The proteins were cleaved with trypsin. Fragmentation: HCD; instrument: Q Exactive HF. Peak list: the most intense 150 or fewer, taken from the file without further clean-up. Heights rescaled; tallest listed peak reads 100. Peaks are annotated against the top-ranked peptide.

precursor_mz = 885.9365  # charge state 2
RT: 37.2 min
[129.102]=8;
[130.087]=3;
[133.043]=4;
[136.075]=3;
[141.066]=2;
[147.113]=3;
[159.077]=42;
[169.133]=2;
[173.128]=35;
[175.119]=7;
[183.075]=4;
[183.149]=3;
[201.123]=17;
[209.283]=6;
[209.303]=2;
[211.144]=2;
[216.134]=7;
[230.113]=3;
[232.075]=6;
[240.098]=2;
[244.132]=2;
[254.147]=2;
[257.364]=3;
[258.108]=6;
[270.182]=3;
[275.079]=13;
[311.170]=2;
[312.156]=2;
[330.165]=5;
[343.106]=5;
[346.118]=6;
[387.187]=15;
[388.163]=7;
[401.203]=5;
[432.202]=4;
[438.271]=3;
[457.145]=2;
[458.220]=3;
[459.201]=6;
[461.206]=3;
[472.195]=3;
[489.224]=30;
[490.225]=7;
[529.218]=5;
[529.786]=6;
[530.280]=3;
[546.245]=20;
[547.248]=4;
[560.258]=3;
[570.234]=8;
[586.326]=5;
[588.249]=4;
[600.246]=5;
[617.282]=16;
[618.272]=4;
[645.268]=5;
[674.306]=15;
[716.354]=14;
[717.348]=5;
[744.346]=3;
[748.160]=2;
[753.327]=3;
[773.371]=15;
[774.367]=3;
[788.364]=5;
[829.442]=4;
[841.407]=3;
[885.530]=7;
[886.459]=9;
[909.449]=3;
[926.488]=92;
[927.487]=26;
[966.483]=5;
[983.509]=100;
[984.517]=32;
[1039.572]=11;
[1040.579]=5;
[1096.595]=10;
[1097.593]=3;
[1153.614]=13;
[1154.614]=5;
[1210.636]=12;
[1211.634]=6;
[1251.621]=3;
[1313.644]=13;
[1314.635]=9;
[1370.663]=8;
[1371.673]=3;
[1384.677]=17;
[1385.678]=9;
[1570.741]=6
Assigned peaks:
| m/z | ion |
|---|---|
| 175.12 | y1 +R |
| 432.20 | y3 +PC[+57.0215] |
| 489.22 | y4 +G |
| 617.28 | y5 +Q |
| 716.35 | y6 +V |
| 829.44 | y7 +I |
| 926.49 | y8 +P |
| 1039.57 | y9 +L |
| 1153.61 | y10 +N |
| 1313.64 | y11 +C[+57.0215] |
| 1384.68 | y12 +A |
| 1570.74 | y13 +E[+57.0215] |
| 201.12 | b2 +TV |
| 387.19 | b3 +E[+57.0215] |
| 458.22 | b4 +A |
| 472.20 | y4-NH3 |
| 600.25 | b5-H2O |
| 173.13 | a2 |
| 183.15 | LP-CO internal |
| 211.14 | LP internal |
| 230.11 | E[+57.0215]A-CO internal |
| 232.08 | AC[+57.0215] internal |
| 240.10 | E[+57.0215]A-H2O internal |
| 258.11 | E[+57.0215]A internal |
| 275.08 | C[+57.0215]N internal |
| 346.12 | AC[+57.0215]N internal |
| 388.16 | C[+57.0215]NL internal |
| 438.27 | NLPI internal |
| 459.20 | AC[+57.0215]NL internal |
| 133.04 | imm(C(cam)) |
| 490.23 | y4 isotope |
| 927.49 | y8 isotope |
| 1040.58 | y9 isotope |
| 1154.61 | y10 isotope |
| 1385.68 | y12 isotope |
Peptide: TVE[+57.0215]AC[+57.0215]NLPIVQGPC[+57.0215]R
ID confidence: 55%
Close rivals: [+57.0215]-TVEAC[+57.0215]NLPIVQGPC[+57.0215]R (20%); another sequence or form (25%)
Localization is not certain.